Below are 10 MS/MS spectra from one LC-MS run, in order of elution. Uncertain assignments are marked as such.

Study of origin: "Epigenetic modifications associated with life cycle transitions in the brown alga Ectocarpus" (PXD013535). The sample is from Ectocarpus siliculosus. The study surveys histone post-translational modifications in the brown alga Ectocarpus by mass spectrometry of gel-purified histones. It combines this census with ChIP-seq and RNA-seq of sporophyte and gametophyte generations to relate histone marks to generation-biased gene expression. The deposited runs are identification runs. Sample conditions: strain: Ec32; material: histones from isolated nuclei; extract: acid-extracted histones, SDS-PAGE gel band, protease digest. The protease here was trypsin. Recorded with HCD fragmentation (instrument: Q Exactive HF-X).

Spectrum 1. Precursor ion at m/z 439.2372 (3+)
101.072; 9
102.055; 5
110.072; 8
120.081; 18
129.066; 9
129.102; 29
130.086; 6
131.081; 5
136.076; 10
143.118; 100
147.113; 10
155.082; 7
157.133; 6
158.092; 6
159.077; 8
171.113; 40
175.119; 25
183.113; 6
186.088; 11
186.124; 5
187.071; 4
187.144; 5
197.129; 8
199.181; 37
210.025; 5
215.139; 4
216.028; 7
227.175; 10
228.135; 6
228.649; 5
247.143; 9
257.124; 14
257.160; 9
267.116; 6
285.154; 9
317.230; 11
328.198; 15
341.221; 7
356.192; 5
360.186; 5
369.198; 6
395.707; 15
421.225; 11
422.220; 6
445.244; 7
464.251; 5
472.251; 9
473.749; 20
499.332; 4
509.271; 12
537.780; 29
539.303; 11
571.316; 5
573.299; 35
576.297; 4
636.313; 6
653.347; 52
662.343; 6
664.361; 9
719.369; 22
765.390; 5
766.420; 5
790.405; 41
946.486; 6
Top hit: GLAGAGVAGSEEK(me)R - fairly confident, 85%
Chemical formula: C54H94N18O20
Assigned peaks:
101.072; 9 <internal-AG-CO>
102.055; 5 <imm(E)>
110.072; 8 <n/a>
120.081; 18 <n/a>
129.066; 9 <internal-AG>
129.102; 29 <n/a>
130.086; 6 <n/a>
131.081; 5 <n/a>
136.076; 10 <n/a>
143.118; 100 <a2>
147.113; 10 <n/a>
155.082; 7 <n/a>
157.133; 6 <n/a>
158.092; 6 <y1-NH3>
159.077; 8 <n/a>
171.113; 40 <b2>
175.119; 25 <y1>
183.113; 6 <n/a>
186.088; 11 <internal-GAG>
186.124; 5 <n/a>
187.071; 4 <n/a>
187.144; 5 <n/a>
197.129; 8 <n/a>
199.181; 37 <n/a>
210.025; 5 <n/a>
215.139; 4 <n/a>
216.028; 7 <n/a>
227.175; 10 <n/a>
228.135; 6 <internal-AGV>
228.649; 5 <n/a>
247.143; 9 <n/a>
257.124; 14 <internal-AGAG>
257.160; 9 <n/a>
267.116; 6 <n/a>
285.154; 9 <internal-GAGV>
317.230; 11 <y2>
328.198; 15 <n/a>
341.221; 7 <n/a>
356.192; 5 <n/a>
360.186; 5 <y6++>
369.198; 6 <n/a>
395.707; 15 <y7++>
421.225; 11 <n/a>
422.220; 6 <n/a>
445.244; 7 <y8++>
464.251; 5 <n/a>
472.251; 9 <n/a>
473.749; 20 <y9++>
499.332; 4 <n/a>
509.271; 12 <y10++>
537.780; 29 <y11++>
539.303; 11 <n/a>
571.316; 5 <n/a>
573.299; 35 <y12++>
576.297; 4 <n/a>
636.313; 6 <n/a>
653.347; 52 <n/a>
662.343; 6 <y5>
664.361; 9 <n/a>
719.369; 22 <y6>
765.390; 5 <n/a>
766.420; 5 <n/a>
790.405; 41 <y7>
946.486; 6 <y9>

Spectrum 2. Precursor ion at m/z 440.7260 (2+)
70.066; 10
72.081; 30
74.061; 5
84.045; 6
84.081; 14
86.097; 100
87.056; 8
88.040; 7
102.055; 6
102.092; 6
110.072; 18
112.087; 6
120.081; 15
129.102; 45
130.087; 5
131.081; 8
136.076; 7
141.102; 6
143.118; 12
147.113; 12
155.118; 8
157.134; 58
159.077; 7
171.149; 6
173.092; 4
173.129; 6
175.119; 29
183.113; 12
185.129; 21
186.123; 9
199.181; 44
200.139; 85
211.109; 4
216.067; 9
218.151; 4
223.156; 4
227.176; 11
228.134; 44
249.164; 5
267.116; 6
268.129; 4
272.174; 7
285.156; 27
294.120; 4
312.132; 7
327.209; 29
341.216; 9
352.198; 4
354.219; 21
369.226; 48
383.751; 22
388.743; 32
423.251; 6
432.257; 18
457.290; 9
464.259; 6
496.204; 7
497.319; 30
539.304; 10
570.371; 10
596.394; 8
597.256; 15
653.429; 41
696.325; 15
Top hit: AIVTDM(diox)AK - leaning, 75%
Assigned peaks:
70.066; 10 <n/a>
72.081; 30 <imm(V)>
74.061; 5 <imm(T)>
84.045; 6 <n/a>
84.081; 14 <imm(K-NH3)>
86.097; 100 <imm(L/I)>
87.056; 8 <n/a>
88.040; 7 <imm(D)>
102.055; 6 <n/a>
102.092; 6 <n/a>
110.072; 18 <n/a>
112.087; 6 <n/a>
120.081; 15 <n/a>
129.102; 45 <y1-H2O>
130.087; 5 <y1-NH3>
131.081; 8 <n/a>
136.076; 7 <n/a>
141.102; 6 <n/a>
143.118; 12 <n/a>
147.113; 12 <y1>
155.118; 8 <n/a>
157.134; 58 <a2>
159.077; 7 <n/a>
171.149; 6 <n/a>
173.092; 4 <n/a>
173.129; 6 <n/a>
175.119; 29 <n/a>
183.113; 12 <n/a>
185.129; 21 <b2>
186.123; 9 <n/a>
199.181; 44 <n/a>
200.139; 85 <y2-H2O>
211.109; 4 <n/a>
216.067; 9 <n/a>
218.151; 4 <y2>
223.156; 4 <n/a>
227.176; 11 <n/a>
228.134; 44 <n/a>
249.164; 5 <n/a>
267.116; 6 <n/a>
268.129; 4 <n/a>
272.174; 7 <n/a>
285.156; 27 <n/a>
294.120; 4 <n/a>
312.132; 7 <n/a>
327.209; 29 <n/a>
341.216; 9 <n/a>
352.198; 4 <n/a>
354.219; 21 <n/a>
369.226; 48 <n/a>
383.751; 22 <n/a>
388.743; 32 <n/a>
423.251; 6 <n/a>
432.257; 18 <n/a>
457.290; 9 <n/a>
464.259; 6 <n/a>
496.204; 7 <y4>
497.319; 30 <n/a>
539.304; 10 <n/a>
570.371; 10 <n/a>
596.394; 8 <n/a>
597.256; 15 <y5>
653.429; 41 <n/a>
696.325; 15 <y6>

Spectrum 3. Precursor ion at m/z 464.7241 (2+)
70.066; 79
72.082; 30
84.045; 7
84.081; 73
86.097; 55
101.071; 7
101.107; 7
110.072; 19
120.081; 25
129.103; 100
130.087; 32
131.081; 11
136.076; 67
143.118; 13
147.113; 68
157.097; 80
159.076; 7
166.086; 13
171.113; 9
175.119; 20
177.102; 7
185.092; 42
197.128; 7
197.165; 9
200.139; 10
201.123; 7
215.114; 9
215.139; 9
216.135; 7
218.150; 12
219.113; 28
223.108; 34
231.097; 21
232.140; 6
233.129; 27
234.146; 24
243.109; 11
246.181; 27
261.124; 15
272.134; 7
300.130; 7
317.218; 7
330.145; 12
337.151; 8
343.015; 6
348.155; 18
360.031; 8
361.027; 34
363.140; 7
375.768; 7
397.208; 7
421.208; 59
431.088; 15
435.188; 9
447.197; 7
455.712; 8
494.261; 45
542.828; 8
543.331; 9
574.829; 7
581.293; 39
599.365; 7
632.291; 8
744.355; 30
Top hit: SPYSPYSK - confident, 99%
Chemical formula: C43H61N9O14
Assigned peaks:
70.066; 79 <imm(P)>
72.082; 30 <n/a>
84.045; 7 <n/a>
84.081; 73 <imm(K-NH3)>
86.097; 55 <n/a>
101.071; 7 <n/a>
101.107; 7 <imm(K)>
110.072; 19 <n/a>
120.081; 25 <n/a>
129.103; 100 <y1-H2O>
130.087; 32 <y1-NH3>
131.081; 11 <n/a>
136.076; 67 <imm(Y)>
143.118; 13 <n/a>
147.113; 68 <y1>
157.097; 80 <a2>
159.076; 7 <n/a>
166.086; 13 <n/a>
171.113; 9 <n/a>
175.119; 20 <n/a>
177.102; 7 <n/a>
185.092; 42 <b2>
197.128; 7 <n/a>
197.165; 9 <n/a>
200.139; 10 <n/a>
201.123; 7 <n/a>
215.114; 9 <n/a>
215.139; 9 <n/a>
216.135; 7 <y2-H2O>
218.150; 12 <n/a>
219.113; 28 <n/a>
223.108; 34 <n/a>
231.097; 21 <n/a>
232.140; 6 <n/a>
233.129; 27 <internal-PY-CO>
234.146; 24 <y2>
243.109; 11 <n/a>
246.181; 27 <n/a>
261.124; 15 <internal-PY>
272.134; 7 <n/a>
300.130; 7 <n/a>
317.218; 7 <n/a>
330.145; 12 <b3-H2O>
337.151; 8 <n/a>
343.015; 6 <n/a>
348.155; 18 <b3>
360.031; 8 <n/a>
361.027; 34 <n/a>
363.140; 7 <n/a>
375.768; 7 <n/a>
397.208; 7 <y3>
421.208; 59 <y7++>
431.088; 15 <n/a>
435.188; 9 <b4>
447.197; 7 <n/a>
455.712; 8 <n/a>
494.261; 45 <y4>
542.828; 8 <n/a>
543.331; 9 <n/a>
574.829; 7 <n/a>
581.293; 39 <y5>
599.365; 7 <n/a>
632.291; 8 <n/a>
744.355; 30 <y6>

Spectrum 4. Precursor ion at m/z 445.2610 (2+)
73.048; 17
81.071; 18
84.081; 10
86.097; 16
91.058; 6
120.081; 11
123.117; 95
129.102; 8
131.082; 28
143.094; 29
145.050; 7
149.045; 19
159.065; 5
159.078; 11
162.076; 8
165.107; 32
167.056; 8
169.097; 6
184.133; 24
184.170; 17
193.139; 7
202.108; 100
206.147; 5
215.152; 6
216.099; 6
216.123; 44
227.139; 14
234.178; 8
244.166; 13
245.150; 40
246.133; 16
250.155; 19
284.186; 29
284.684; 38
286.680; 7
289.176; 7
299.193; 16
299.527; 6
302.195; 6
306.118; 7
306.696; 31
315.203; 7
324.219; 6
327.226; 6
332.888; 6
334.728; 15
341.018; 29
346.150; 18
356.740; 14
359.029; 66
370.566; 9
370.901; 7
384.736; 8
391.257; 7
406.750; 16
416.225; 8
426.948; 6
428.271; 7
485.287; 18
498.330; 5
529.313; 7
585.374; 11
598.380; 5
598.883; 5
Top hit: none found

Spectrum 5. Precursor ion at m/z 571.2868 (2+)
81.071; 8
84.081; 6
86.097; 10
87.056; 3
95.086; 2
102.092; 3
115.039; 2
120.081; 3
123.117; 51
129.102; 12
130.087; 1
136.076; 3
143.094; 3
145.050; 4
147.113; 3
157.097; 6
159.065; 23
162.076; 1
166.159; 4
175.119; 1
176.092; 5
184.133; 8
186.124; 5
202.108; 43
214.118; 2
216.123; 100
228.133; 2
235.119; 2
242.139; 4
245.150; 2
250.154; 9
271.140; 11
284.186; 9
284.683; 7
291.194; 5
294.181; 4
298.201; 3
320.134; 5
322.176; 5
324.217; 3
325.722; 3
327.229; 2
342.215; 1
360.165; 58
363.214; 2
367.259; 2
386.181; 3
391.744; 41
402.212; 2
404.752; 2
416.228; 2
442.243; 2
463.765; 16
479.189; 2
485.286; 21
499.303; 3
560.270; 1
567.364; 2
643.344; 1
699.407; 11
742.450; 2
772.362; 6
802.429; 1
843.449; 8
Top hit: GVNVPHEDFK - doubtful, 25%
Assigned peaks:
81.071; 8 <n/a>
84.081; 6 <imm(K-NH3)>
86.097; 10 <n/a>
87.056; 3 <imm(N)>
95.086; 2 <n/a>
102.092; 3 <n/a>
115.039; 2 <n/a>
120.081; 3 <imm(F)>
123.117; 51 <n/a>
129.102; 12 <a2>
130.087; 1 <y1-NH3>
136.076; 3 <n/a>
143.094; 3 <n/a>
145.050; 4 <n/a>
147.113; 3 <y1>
157.097; 6 <b2>
159.065; 23 <n/a>
162.076; 1 <n/a>
166.159; 4 <n/a>
175.119; 1 <n/a>
176.092; 5 <n/a>
184.133; 8 <n/a>
186.124; 5 <n/a>
202.108; 43 <n/a>
214.118; 2 <n/a>
216.123; 100 <n/a>
228.133; 2 <n/a>
235.119; 2 <n/a>
242.139; 4 <n/a>
245.150; 2 <n/a>
250.154; 9 <n/a>
271.140; 11 <b3>
284.186; 9 <n/a>
284.683; 7 <n/a>
291.194; 5 <n/a>
294.181; 4 <y2>
298.201; 3 <n/a>
320.134; 5 <n/a>
322.176; 5 <n/a>
324.217; 3 <n/a>
325.722; 3 <n/a>
327.229; 2 <n/a>
342.215; 1 <n/a>
360.165; 58 <n/a>
363.214; 2 <n/a>
367.259; 2 <n/a>
386.181; 3 <n/a>
391.744; 41 <n/a>
402.212; 2 <n/a>
404.752; 2 <n/a>
416.228; 2 <n/a>
442.243; 2 <n/a>
463.765; 16 <n/a>
479.189; 2 <n/a>
485.286; 21 <n/a>
499.303; 3 <n/a>
560.270; 1 <n/a>
567.364; 2 <n/a>
643.344; 1 <n/a>
699.407; 11 <n/a>
742.450; 2 <n/a>
772.362; 6 <y6>
802.429; 1 <n/a>
843.449; 8 <n/a>

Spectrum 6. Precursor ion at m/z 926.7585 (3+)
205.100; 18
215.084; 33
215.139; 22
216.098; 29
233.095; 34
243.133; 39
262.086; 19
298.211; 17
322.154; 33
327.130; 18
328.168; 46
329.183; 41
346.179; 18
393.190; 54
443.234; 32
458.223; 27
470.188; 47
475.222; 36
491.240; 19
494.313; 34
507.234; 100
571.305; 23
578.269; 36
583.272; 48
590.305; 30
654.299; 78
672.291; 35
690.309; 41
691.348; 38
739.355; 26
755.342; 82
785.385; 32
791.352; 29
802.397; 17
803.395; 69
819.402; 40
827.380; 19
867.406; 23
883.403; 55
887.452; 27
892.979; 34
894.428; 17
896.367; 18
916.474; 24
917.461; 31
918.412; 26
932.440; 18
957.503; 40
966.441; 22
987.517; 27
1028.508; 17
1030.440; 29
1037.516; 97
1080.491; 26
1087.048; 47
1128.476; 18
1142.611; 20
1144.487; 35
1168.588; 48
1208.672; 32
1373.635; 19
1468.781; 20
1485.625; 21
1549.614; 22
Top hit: MTLESQIIALEGSNMNM(diox)QTFNAM(ox)R - fairly confident, 85%
Chemical formula: C113H188N32O41S4
Assigned peaks:
205.100; 18 <a2>
215.084; 33 <b2-H2O>
215.139; 22 <n/a>
216.098; 29 <n/a>
233.095; 34 <b2>
243.133; 39 <n/a>
262.086; 19 <n/a>
298.211; 17 <internal-IIA>
322.154; 33 <y2>
327.130; 18 <n/a>
328.168; 46 <b3-H2O>
329.183; 41 <internal-SQI>
346.179; 18 <b3>
393.190; 54 <y3>
443.234; 32 <y4-CH4SO>
458.223; 27 <internal-LESQ>
470.188; 47 <n/a>
475.222; 36 <b4>
491.240; 19 <n/a>
494.313; 34 <n/a>
507.234; 100 <y4>
571.305; 23 <n/a>
578.269; 36 <n/a>
583.272; 48 <n/a>
590.305; 30 <y5-CH4SO>
654.299; 78 <y5>
672.291; 35 <n/a>
690.309; 41 <b6>
691.348; 38 <y6-CH4SO>
739.355; 26 <n/a>
755.342; 82 <y6>
785.385; 32 <b7-H2O>
791.352; 29 <n/a>
802.397; 17 <n/a>
803.395; 69 <b7>
819.402; 40 <n/a>
827.380; 19 <n/a>
867.406; 23 <n/a>
883.403; 55 <y7>
887.452; 27 <n/a>
892.979; 34 <n/a>
894.428; 17 <n/a>
896.367; 18 <y15++>
916.474; 24 <b8>
917.461; 31 <n/a>
918.412; 26 <n/a>
932.440; 18 <n/a>
957.503; 40 <n/a>
966.441; 22 <n/a>
987.517; 27 <b9>
1028.508; 17 <n/a>
1030.440; 29 <n/a>
1037.516; 97 <n/a>
1080.491; 26 <n/a>
1087.048; 47 <n/a>
1128.476; 18 <n/a>
1142.611; 20 <n/a>
1144.487; 35 <n/a>
1168.588; 48 <n/a>
1208.672; 32 <n/a>
1373.635; 19 <n/a>
1468.781; 20 <n/a>
1485.625; 21 <y13-CH4SO>
1549.614; 22 <y13>

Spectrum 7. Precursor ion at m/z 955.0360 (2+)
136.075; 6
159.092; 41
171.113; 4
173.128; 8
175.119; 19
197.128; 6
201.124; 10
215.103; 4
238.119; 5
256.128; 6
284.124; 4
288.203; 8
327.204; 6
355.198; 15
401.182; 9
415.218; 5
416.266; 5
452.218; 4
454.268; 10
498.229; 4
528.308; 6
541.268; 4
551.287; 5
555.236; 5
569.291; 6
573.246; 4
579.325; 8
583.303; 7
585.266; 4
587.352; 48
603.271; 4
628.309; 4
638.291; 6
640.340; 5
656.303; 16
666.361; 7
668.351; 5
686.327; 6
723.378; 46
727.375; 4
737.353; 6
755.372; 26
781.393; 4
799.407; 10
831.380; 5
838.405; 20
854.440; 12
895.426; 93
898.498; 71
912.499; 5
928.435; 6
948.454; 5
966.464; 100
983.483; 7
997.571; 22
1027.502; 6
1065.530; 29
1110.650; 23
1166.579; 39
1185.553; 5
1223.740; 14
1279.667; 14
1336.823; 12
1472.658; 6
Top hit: GDVN(deam)SVLLLVPVDPITTR - fairly confident, 85%
Chemical formula: C85H145N21O28
Assigned peaks:
136.075; 6 <n/a>
159.092; 41 <n/a>
171.113; 4 <n/a>
173.128; 8 <n/a>
175.119; 19 <y1>
197.128; 6 <n/a>
201.124; 10 <n/a>
215.103; 4 <n/a>
238.119; 5 <n/a>
256.128; 6 <n/a>
284.124; 4 <n/a>
288.203; 8 <n/a>
327.204; 6 <n/a>
355.198; 15 <n/a>
401.182; 9 <n/a>
415.218; 5 <internal-N(deam)SVL>
416.266; 5 <n/a>
452.218; 4 <n/a>
454.268; 10 <n/a>
498.229; 4 <n/a>
528.308; 6 <n/a>
541.268; 4 <n/a>
551.287; 5 <n/a>
555.236; 5 <b6-H2O>
569.291; 6 <n/a>
573.246; 4 <b6>
579.325; 8 <n/a>
583.303; 7 <n/a>
585.266; 4 <n/a>
587.352; 48 <y5>
603.271; 4 <n/a>
628.309; 4 <n/a>
638.291; 6 <n/a>
640.340; 5 <n/a>
656.303; 16 <n/a>
666.361; 7 <n/a>
668.351; 5 <n/a>
686.327; 6 <b7>
723.378; 46 <n/a>
727.375; 4 <n/a>
737.353; 6 <n/a>
755.372; 26 <n/a>
781.393; 4 <n/a>
799.407; 10 <b8>
831.380; 5 <n/a>
838.405; 20 <n/a>
854.440; 12 <n/a>
895.426; 93 <n/a>
898.498; 71 <y8>
912.499; 5 <b9>
928.435; 6 <n/a>
948.454; 5 <n/a>
966.464; 100 <n/a>
983.483; 7 <n/a>
997.571; 22 <y9>
1027.502; 6 <n/a>
1065.530; 29 <n/a>
1110.650; 23 <y10>
1166.579; 39 <n/a>
1185.553; 5 <n/a>
1223.740; 14 <y11>
1279.667; 14 <n/a>
1336.823; 12 <y12>
1472.658; 6 <n/a>

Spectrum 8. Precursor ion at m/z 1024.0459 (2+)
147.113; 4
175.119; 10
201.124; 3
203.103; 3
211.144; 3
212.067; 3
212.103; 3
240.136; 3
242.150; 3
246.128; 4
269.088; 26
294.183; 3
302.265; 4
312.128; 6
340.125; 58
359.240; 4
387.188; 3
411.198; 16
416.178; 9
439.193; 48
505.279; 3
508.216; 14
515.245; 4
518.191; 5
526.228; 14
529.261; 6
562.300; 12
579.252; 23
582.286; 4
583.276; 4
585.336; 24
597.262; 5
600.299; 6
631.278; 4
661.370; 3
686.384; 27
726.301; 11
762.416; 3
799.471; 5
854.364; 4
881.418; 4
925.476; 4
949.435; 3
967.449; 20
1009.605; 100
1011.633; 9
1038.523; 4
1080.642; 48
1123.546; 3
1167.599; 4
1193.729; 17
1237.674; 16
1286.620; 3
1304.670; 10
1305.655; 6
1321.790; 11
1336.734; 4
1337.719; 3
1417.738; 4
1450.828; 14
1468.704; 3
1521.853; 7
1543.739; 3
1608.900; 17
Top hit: GN(-nh3)GGAVSAEQLAPLLTPEALR - leaning, 70%
Assigned peaks:
147.113; 4 <n/a>
175.119; 10 <y1>
201.124; 3 <n/a>
203.103; 3 <n/a>
211.144; 3 <internal-PL>
212.067; 3 <b3>
212.103; 3 <n/a>
240.136; 3 <n/a>
242.150; 3 <internal-QL>
246.128; 4 <n/a>
269.088; 26 <b4>
294.183; 3 <n/a>
302.265; 4 <n/a>
312.128; 6 <n/a>
340.125; 58 <b5>
359.240; 4 <y3>
387.188; 3 <internal-VSAE>
411.198; 16 <a6>
416.178; 9 <internal-SAEQ>
439.193; 48 <b6>
505.279; 3 <n/a>
508.216; 14 <b7-H2O>
515.245; 4 <n/a>
518.191; 5 <n/a>
526.228; 14 <b7>
529.261; 6 <n/a>
562.300; 12 <n/a>
579.252; 23 <b8-H2O>
582.286; 4 <n/a>
583.276; 4 <n/a>
585.336; 24 <y5>
597.262; 5 <b8>
600.299; 6 <n/a>
631.278; 4 <n/a>
661.370; 3 <n/a>
686.384; 27 <y6>
726.301; 11 <b9>
762.416; 3 <n/a>
799.471; 5 <y7>
854.364; 4 <b10>
881.418; 4 <n/a>
925.476; 4 <n/a>
949.435; 3 <b11-H2O>
967.449; 20 <b11>
1009.605; 100 <y9>
1011.633; 9 <n/a>
1038.523; 4 <n/a>
1080.642; 48 <y10>
1123.546; 3 <n/a>
1167.599; 4 <n/a>
1193.729; 17 <y11>
1237.674; 16 <n/a>
1286.620; 3 <n/a>
1304.670; 10 <n/a>
1305.655; 6 <n/a>
1321.790; 11 <y12>
1336.734; 4 <n/a>
1337.719; 3 <n/a>
1417.738; 4 <n/a>
1450.828; 14 <y13>
1468.704; 3 <n/a>
1521.853; 7 <y14>
1543.739; 3 <n/a>
1608.900; 17 <y15>

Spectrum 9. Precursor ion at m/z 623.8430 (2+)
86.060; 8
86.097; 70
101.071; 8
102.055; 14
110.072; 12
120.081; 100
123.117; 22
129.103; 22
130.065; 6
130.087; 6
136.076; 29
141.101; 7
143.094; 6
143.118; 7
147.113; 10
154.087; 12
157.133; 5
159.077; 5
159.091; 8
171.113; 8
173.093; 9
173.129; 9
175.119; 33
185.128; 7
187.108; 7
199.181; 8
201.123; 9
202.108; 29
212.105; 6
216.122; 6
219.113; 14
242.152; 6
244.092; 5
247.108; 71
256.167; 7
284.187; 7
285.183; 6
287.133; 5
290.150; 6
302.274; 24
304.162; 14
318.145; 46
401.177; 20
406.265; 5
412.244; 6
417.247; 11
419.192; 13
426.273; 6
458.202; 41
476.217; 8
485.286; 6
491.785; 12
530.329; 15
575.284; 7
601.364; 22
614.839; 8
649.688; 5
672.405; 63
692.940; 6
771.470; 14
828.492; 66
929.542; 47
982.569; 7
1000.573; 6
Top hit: (fo)-AFATGVAALLER - fairly confident, 90%
Chemical formula: C56H91N15O17
Assigned peaks:
86.060; 8 <n/a>
86.097; 70 <imm(L/I)>
101.071; 8 <n/a>
102.055; 14 <imm(E)>
110.072; 12 <n/a>
120.081; 100 <imm(F)>
123.117; 22 <n/a>
129.103; 22 <n/a>
130.065; 6 <n/a>
130.087; 6 <n/a>
136.076; 29 <n/a>
141.101; 7 <n/a>
143.094; 6 <n/a>
143.118; 7 <internal-VA-CO>
147.113; 10 <n/a>
154.087; 12 <n/a>
157.133; 5 <internal-AL-CO>
159.077; 5 <internal-TG>
159.091; 8 <n/a>
171.113; 8 <internal-VA>
173.093; 9 <internal-AT>
173.129; 9 <n/a>
175.119; 33 <y1>
185.128; 7 <internal-AL>
187.108; 7 <n/a>
199.181; 8 <n/a>
201.123; 9 <n/a>
202.108; 29 <n/a>
212.105; 6 <n/a>
216.122; 6 <n/a>
219.113; 14 <a2>
242.152; 6 <internal-VAA>
244.092; 5 <n/a>
247.108; 71 <b2>
256.167; 7 <internal-AAL>
284.187; 7 <n/a>
285.183; 6 <n/a>
287.133; 5 <y2-NH3>
290.150; 6 <a3>
302.274; 24 <n/a>
304.162; 14 <y2>
318.145; 46 <b3>
401.177; 20 <b4-H2O>
406.265; 5 <n/a>
412.244; 6 <n/a>
417.247; 11 <y3>
419.192; 13 <b4>
426.273; 6 <n/a>
458.202; 41 <b5-H2O>
476.217; 8 <b5>
485.286; 6 <n/a>
491.785; 12 <y10-H2O++>
530.329; 15 <y4>
575.284; 7 <b6>
601.364; 22 <y5>
614.839; 8 <p-H2O++>
649.688; 5 <n/a>
672.405; 63 <y6>
692.940; 6 <n/a>
771.470; 14 <y7>
828.492; 66 <y8>
929.542; 47 <y9>
982.569; 7 <y10-H2O>
1000.573; 6 <y10>

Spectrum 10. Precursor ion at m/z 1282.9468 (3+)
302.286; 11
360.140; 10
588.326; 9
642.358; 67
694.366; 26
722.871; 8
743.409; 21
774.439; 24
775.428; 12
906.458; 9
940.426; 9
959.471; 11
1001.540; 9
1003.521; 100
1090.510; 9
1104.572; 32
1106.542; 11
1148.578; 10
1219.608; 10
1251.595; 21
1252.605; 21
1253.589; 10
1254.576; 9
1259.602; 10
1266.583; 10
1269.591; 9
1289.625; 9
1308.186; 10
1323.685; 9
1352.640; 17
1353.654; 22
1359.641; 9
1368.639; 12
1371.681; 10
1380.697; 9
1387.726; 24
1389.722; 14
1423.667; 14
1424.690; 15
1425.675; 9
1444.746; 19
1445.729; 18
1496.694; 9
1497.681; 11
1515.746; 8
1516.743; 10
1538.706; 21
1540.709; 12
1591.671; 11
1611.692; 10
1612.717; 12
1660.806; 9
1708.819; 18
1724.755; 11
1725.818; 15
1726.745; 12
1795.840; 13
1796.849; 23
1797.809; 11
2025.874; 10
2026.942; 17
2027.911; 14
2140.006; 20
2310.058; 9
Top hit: TEEFFTDEIRVEDLATELGLDATM(ox)TPYTPEALGR - fairly confident, 90%
Chemical formula: C168H260N40O61S
Assigned peaks:
302.286; 11 <n/a>
360.140; 10 <b3>
588.326; 9 <n/a>
642.358; 67 <y6>
694.366; 26 <n/a>
722.871; 8 <n/a>
743.409; 21 <y7>
774.439; 24 <n/a>
775.428; 12 <n/a>
906.458; 9 <y8>
940.426; 9 <b16-NH3++>
959.471; 11 <n/a>
1001.540; 9 <n/a>
1003.521; 100 <y9>
1090.510; 9 <n/a>
1104.572; 32 <y10>
1106.542; 11 <n/a>
1148.578; 10 <n/a>
1219.608; 10 <n/a>
1251.595; 21 <y11>
1252.605; 21 <y11 13C>
1253.589; 10 <n/a>
1254.576; 9 <n/a>
1259.602; 10 <n/a>
1266.583; 10 <n/a>
1269.591; 9 <n/a>
1289.625; 9 <b23-H2O++>
1308.186; 10 <n/a>
1323.685; 9 <n/a>
1352.640; 17 <y12>
1353.654; 22 <y12 13C>
1359.641; 9 <y25-NH3++>
1368.639; 12 <n/a>
1371.681; 10 <n/a>
1380.697; 9 <n/a>
1387.726; 24 <n/a>
1389.722; 14 <n/a>
1423.667; 14 <y13>
1424.690; 15 <n/a>
1425.675; 9 <n/a>
1444.746; 19 <n/a>
1445.729; 18 <n/a>
1496.694; 9 <b12>
1497.681; 11 <n/a>
1515.746; 8 <n/a>
1516.743; 10 <n/a>
1538.706; 21 <y14>
1540.709; 12 <n/a>
1591.671; 11 <n/a>
1611.692; 10 <b13>
1612.717; 12 <n/a>
1660.806; 9 <n/a>
1708.819; 18 <y16>
1724.755; 11 <n/a>
1725.818; 15 <n/a>
1726.745; 12 <n/a>
1795.840; 13 <b15>
1796.849; 23 <b15 13C>
1797.809; 11 <n/a>
2025.874; 10 <n/a>
2026.942; 17 <n/a>
2027.911; 14 <n/a>
2140.006; 20 <n/a>
2310.058; 9 <n/a>